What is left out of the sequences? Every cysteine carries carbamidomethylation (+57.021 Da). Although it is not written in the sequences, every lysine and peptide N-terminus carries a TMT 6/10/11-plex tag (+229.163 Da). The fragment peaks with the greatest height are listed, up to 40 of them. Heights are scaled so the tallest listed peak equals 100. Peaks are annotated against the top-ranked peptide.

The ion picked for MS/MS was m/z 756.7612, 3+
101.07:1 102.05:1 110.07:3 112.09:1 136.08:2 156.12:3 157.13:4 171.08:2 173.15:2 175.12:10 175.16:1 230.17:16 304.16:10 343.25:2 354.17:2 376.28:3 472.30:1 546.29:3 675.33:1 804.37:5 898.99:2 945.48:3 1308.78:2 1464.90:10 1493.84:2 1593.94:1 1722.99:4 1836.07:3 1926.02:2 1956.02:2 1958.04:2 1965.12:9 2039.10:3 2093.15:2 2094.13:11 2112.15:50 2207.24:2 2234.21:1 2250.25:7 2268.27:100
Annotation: 175.12 y1, 304.16 y2, 546.29 y4, 675.33 y5, 804.37 y6, 898.99 y10++, 1926.02 y11, 343.25 b1, 472.30 b2, 1464.90 b6, 1593.94 b7, 1722.99 b8, 1836.07 b9, 1965.12 b10, 2268.27 p, 102.05 immonium E, 112.09 immonium R-NH3, 136.08 immonium Y, 230.17 whole tag
Peptide matches: {"IEKKYDEELEER": "99%"}
PTMs: only the fixed ones
Elemental formula: C92[13C]12H169N20[15N]3O32
Explained intensity: 63%
From protein: Transgelin (TAGLN, Q01995)
Taxon: Homo sapiens
Neutral mass: 2267.262 Da
Stretches of unproven order: K3-D6

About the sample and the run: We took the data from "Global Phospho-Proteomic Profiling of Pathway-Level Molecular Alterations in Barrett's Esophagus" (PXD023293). In terms of species, the sample is from Homo sapiens. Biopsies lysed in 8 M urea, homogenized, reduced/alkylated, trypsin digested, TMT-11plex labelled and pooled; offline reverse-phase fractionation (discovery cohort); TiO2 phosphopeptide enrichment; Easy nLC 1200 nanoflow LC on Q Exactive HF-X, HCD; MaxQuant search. Recorded for this sample: material: esophageal biopsy; multiplexed: Barrett's esophagus, paired adjacent normal and non-Barrett's control biopsies. The digestion used trypsin. Measurements were performed with Q Exactive HF-X as the instrument. The software merged each recognised isotope cluster into one peak at charge 1.